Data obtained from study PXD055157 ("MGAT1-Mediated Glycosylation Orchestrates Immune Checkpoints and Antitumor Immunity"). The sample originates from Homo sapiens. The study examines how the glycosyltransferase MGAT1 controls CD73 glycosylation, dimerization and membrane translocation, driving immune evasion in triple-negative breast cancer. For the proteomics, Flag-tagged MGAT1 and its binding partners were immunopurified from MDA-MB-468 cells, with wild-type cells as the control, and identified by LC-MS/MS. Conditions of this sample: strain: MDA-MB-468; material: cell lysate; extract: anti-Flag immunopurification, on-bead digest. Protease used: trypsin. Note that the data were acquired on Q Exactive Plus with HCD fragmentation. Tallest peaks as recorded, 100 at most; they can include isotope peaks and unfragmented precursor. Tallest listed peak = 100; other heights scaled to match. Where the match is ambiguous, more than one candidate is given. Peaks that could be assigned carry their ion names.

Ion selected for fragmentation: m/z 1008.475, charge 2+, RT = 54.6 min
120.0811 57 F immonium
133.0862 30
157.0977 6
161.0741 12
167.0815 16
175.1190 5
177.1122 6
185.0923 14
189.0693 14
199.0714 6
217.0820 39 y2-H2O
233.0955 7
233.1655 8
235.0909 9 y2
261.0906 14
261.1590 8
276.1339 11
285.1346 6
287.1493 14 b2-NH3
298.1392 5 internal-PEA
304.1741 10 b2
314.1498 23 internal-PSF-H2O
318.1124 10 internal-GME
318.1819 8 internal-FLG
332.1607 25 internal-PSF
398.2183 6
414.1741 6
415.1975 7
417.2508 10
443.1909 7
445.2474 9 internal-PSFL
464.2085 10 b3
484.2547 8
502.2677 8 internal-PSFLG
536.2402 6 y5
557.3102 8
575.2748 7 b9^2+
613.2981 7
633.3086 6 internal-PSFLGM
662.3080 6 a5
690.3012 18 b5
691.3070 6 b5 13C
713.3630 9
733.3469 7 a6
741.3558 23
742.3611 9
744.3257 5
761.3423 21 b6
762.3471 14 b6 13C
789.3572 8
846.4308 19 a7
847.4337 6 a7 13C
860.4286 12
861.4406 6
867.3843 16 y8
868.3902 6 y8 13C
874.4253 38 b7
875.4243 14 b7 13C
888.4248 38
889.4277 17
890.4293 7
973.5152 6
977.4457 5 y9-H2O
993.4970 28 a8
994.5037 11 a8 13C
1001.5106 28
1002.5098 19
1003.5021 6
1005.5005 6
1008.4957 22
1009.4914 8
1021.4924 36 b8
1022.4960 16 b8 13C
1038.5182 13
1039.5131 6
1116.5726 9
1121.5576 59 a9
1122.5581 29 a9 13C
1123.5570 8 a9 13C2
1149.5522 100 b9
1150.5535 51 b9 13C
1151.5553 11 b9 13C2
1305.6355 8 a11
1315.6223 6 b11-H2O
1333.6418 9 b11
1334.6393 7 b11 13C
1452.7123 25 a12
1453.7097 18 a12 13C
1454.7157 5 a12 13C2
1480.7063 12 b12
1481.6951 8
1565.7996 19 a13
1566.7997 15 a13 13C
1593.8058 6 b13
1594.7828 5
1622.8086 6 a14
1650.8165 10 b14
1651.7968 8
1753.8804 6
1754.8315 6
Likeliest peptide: FRC(+57.02)PEALFQPSFLGMES (almost certain)
Theoretical neutral mass: 2014.9281 Da
Intensity explained: 64%
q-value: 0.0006
Residues whose order the peaks leave open: F1-R2, P4-E5, P10-S11, E16-S17